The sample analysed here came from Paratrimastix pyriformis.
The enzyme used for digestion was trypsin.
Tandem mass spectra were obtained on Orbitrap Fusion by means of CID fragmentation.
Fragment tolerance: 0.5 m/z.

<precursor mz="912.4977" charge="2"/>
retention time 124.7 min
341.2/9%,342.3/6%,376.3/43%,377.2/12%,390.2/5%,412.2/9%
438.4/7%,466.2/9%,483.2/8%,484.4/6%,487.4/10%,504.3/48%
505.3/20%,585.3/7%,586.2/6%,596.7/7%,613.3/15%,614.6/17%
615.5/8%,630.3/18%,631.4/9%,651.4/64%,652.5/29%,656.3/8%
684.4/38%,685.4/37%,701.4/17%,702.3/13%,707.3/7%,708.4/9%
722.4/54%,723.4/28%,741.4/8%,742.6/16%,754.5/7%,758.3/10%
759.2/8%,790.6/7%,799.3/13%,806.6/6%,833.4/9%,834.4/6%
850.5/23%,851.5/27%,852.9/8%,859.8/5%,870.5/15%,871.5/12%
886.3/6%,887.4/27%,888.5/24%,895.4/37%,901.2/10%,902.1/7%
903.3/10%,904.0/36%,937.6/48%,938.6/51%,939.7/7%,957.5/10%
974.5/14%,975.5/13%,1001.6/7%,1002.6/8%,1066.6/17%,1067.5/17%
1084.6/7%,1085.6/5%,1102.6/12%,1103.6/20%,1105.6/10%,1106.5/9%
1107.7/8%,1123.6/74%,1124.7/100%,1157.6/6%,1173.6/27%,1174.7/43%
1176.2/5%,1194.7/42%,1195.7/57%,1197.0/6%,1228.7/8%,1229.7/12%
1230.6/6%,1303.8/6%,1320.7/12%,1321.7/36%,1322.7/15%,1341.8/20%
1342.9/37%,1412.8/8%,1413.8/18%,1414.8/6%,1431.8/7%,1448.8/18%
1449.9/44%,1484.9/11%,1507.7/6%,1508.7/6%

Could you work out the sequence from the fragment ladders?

Precursor m/z = 912.4977, charge = 2+, neutral mass = 1822.981 Da.

Beginning at water plus a proton (19.018), read the y ions from the C-terminus:
y1 376.3: +357.3 = K(+229.16)
y2 504.3: +128.0 = Q
y3 651.4: +147.1 = F
y4 722.4: +71.0 = A
y5 850.5: +128.1 = Q
y6 937.6: +87.1 = S
y7 1066.6: +129.0 = E
y8 1123.6: +57.0 = G
y9 1194.7: +71.1 = A
y10 1341.8: +147.1 = F
y11 1412.8: +71.0 = A
Between the last y ion and the whole peptide (MH+): 411.2 = an open gap

b ladder, starting at 1.007 for a proton, read from the N-terminus:
b? 341.2: +340.2 = an open gap
b? 412.2: +71.0 = A
b? 483.2: +71.0 = A
b? 630.3: +147.1 = F
b? 701.4: +71.1 = A
b? 758.3: +56.9 = G
b? 887.4: +129.1 = E
b? 974.5: +87.1 = S
b? 1102.6: +128.1 = Q
b? 1173.6: +71.0 = A
b? 1320.7: +147.1 = F
b? 1448.8: +128.1 = Q
The last b ion falls 357.2 short of MH+ minus water, which corresponds to K(+229.16)

Partial sequence: <gap 340.2>AAFAGESQAFQK[+229.1629].

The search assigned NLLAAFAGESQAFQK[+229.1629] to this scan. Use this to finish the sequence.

The gap of 340.2 is NLL, calculated 340.211.
Its calculated mass is 1822.978 Da, and the precursor gives 1822.981.

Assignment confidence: 99%
Peak identities:
376.3  y1+
504.3  y2+
651.4  y3+
722.4  y4+
850.5  y5+
937.6  y6+
1066.6  y7+
1123.6  y8+
1194.7  y9+
1341.8  y10+
1412.8  y11+
742.6  y12++
341.2  b3+
412.2  b4+
483.2  b5+
630.3  b6+
701.4  b7+
758.3  b8+
887.4  b9+
974.5  b10+
1102.6  b11+
1173.6  b12+
1320.7  b13+
1448.8  b14+
1105.6  y8-H2O+
466.2  b5-NH3+
613.3  b6-NH3+
684.4  b7-NH3+
741.4  b8-NH3+
870.5  b9-NH3+
957.5  b10-NH3+
1084.6  b11-H2O+
1303.8  b13-NH3+
1431.8  b14-NH3+
904.0  precursor-H2O++
377.2  y1+ isotope
505.3  y2+ isotope
631.4  b6+ isotope
652.5  y3+ isotope
723.4  y4+ isotope
1106.5  y8-H2O+ isotope